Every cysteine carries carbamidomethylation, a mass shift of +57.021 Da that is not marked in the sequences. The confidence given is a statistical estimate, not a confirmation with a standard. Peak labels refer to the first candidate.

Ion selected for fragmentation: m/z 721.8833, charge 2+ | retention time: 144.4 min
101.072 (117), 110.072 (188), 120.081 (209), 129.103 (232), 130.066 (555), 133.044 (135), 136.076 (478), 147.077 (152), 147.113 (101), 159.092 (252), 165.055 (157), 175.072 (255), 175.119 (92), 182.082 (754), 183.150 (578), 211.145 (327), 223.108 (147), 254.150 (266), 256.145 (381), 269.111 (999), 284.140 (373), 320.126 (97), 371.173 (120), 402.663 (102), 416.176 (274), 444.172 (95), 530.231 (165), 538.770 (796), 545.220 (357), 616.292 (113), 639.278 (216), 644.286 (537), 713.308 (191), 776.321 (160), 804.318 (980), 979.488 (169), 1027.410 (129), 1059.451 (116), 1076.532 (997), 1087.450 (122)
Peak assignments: a2 = 129.103, y1 = 147.113, b3 = 254.150, y10++ = 538.770, y9 = 979.488, y10 = 1076.532
Sequence: GVPLPGSTVDELMK [0.90]
PTMs: none
Theoretical neutral mass: 1441.7487 Da
Mass error: +2.3 ppm
Matched intensity: 21%
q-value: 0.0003
Taxon: Gallus gallus
Measured neutral mass: 1441.752 Da

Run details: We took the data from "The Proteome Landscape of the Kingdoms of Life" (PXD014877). The sample: organism: Gallus gallus; fraction: high-pH fraction 7. The digestion used trypsin. Spectra were recorded on Q Exactive using HCD fragmentation.